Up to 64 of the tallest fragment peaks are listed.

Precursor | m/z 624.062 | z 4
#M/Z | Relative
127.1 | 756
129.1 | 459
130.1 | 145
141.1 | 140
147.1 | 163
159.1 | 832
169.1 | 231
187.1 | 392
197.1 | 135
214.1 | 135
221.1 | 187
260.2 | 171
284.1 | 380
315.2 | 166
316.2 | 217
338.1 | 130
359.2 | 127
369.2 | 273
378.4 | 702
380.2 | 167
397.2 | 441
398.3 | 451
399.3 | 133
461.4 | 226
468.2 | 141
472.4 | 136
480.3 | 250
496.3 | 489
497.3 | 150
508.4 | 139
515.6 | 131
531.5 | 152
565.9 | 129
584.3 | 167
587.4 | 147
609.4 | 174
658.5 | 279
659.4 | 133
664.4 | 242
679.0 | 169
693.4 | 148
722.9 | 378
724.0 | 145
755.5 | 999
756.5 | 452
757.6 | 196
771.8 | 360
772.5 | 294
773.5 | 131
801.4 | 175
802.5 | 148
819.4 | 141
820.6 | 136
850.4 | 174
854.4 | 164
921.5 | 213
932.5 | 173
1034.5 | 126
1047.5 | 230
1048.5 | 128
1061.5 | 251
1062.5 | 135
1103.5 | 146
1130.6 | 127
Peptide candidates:
- GEKT[+79.9663]PPDTELHQEPVPADLVLK - medium
- GEKTPPDT[+79.9663]ELHQEPVPADLVLK - very low
The peaks do not settle the modification site.
Protein's organism: Mus musculus
Matched peaks (first sequence): 147.1: y1; 260.2: y2; 359.2: y3; 472.4: y4; 587.4: y5; 658.5: y6; 755.5: y7; 378.4: y7^2+; 854.4: y8; 187.1: b2; 315.2: b3; 496.3: b4; 129.1: y1-H2O; 169.1: b2-H2O; 398.3: b4-H3PO4; 1130.6: b10-H2O; 722.9: b13-H3PO4^2+; 159.1: a2; 771.8: b13^2+ or b14-H3PO4^2+; 399.3: b4-H3PO4 iso1; 497.3: b4 iso1; 659.4: y6 iso1; 756.5: y7 iso1

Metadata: organism=Mus musculus. Source instrument: Orbitrap Fusion Lumos. Fragment tolerance: 0.5 m/z.